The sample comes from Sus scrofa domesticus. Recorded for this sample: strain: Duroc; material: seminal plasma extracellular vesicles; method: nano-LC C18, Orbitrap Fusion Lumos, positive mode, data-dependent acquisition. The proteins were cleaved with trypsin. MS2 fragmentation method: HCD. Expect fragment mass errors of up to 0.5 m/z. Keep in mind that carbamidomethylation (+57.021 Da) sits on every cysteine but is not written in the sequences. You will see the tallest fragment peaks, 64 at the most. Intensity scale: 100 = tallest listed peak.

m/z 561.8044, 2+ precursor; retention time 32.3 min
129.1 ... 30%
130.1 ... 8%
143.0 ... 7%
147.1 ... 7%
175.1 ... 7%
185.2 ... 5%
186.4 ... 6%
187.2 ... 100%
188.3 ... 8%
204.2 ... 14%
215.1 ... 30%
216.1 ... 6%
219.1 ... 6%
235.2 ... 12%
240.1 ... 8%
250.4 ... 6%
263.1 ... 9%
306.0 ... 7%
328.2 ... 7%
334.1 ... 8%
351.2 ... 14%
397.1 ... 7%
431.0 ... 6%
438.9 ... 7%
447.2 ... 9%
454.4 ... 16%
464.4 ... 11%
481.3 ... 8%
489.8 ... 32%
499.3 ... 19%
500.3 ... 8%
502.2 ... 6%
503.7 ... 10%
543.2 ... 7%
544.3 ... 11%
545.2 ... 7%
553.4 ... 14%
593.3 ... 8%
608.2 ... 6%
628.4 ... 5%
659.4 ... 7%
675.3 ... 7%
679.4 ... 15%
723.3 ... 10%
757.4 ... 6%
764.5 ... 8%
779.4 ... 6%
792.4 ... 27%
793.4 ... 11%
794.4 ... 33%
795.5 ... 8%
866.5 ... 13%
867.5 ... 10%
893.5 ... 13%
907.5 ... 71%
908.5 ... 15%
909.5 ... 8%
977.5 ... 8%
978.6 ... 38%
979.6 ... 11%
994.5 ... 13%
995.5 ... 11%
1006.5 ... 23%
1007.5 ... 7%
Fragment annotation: 147.1 (y1); 204.2 (y2); 351.2 (y3); 464.4 (y4); 593.3 (y5); 866.5 (y7); 994.5 (y8); 659.4 (b5); 129.1 (y1-H2O); 187.2 (y2-NH3); 977.5 (y8-NH3); 240.1 (b2-NH3)
Likeliest peptide: KQCLELFGK
Est. probability: 99%
Theoretical neutral mass: 1121.5903 Da | Mass error: +3.5 ppm | Intensity explained: 26% | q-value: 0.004 | Measured neutral mass: 1121.594 Da